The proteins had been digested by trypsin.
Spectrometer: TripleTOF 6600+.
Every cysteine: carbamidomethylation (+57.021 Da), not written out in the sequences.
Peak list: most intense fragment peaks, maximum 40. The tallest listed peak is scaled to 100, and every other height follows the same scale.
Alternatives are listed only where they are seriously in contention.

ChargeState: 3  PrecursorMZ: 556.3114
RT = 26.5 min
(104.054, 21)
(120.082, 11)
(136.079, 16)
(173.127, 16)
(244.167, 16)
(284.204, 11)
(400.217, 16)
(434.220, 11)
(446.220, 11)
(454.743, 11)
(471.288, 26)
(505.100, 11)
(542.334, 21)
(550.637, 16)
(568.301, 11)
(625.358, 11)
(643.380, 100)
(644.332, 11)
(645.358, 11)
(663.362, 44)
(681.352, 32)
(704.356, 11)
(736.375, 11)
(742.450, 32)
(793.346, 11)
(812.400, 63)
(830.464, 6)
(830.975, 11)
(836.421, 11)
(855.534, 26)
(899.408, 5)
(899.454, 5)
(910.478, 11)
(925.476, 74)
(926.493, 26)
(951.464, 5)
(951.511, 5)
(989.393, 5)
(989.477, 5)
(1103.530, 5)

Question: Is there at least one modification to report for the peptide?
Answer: Modifications to report: none.

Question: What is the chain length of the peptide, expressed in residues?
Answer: Length: 15 residues.

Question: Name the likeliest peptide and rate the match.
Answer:
1) TLHESLMLVTALNPK (confidence 0.99)

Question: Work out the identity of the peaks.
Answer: 104.054 [Imm-M], 244.167 [y2], 542.334 [y5], 550.637 [parent-NH3³⁺], 643.380 [y6], 681.352 [b6], 742.450 [y7], 812.400 [b7], 855.534 [y8], 925.476 [b8]